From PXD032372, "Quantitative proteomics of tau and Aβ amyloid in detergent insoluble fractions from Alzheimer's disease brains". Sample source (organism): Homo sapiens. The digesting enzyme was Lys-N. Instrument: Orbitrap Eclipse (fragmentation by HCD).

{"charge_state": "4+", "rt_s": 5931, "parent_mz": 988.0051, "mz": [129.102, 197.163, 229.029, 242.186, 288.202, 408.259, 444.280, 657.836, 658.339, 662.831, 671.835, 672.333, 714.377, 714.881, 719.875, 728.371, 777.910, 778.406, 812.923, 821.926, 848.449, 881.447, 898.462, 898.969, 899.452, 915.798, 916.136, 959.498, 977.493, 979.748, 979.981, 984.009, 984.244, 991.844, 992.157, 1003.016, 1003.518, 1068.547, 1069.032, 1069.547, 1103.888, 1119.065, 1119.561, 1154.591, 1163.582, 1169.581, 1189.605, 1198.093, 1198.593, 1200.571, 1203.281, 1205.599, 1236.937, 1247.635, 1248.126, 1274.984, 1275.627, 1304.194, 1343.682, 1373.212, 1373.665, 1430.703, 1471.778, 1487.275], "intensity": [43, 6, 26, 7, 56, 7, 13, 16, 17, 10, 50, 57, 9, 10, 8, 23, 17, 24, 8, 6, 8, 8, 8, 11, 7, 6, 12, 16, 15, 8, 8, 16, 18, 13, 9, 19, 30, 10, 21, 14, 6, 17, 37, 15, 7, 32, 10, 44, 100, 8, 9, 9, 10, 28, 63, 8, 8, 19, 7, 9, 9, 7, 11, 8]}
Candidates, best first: {"KLTTPTYGDLN(deam)HLVSATMSGVTTC(cam)LRFPGQLNADLR": "85%", "none of these": "15%"}
PTMs: deamidation on N11 and carbamidomethylation on C24
Formula: C171H278N48O55S2
Monoisotopic mass: 3947.9874 Da
Mass error: +1.0 ppm
Explained intensity: 62%
Measured neutral mass: 3947.991 Da
Stretches of unproven order: K1-L2, P5-D9, L10-N11, G20-V21, T22-C24, L25-D34, L35-R36
Peak annotations: 1198.593 = y22++ isotope, 1248.126 = y23++ isotope, 672.333 = b12++ isotope, 288.202 = y2, 671.835 = b12++, 1198.093 = y22++, 1119.561 = y20++ isotope, 1003.518 = y18++ isotope, 1247.635 = y23++, 778.406 = b14++ isotope, 728.371 = b13++, 1003.016 = y18++, 777.910 = b14++, 1119.065 = y20++, 959.498 = y17++, 1154.591 = y21++, 977.493 = b9, 444.280 = b4, 898.969 = b17-NH3++, 1068.547 = y19++, 662.831 = b12-H2O++, 1205.599 = b11, 1275.627 = b24++, 812.923 = b15-NH3++, 898.462 = b17-H2O++, 719.875 = b13-NH3++, 881.447 = y15++, 242.186 = b2, 821.926 = y14-H2O++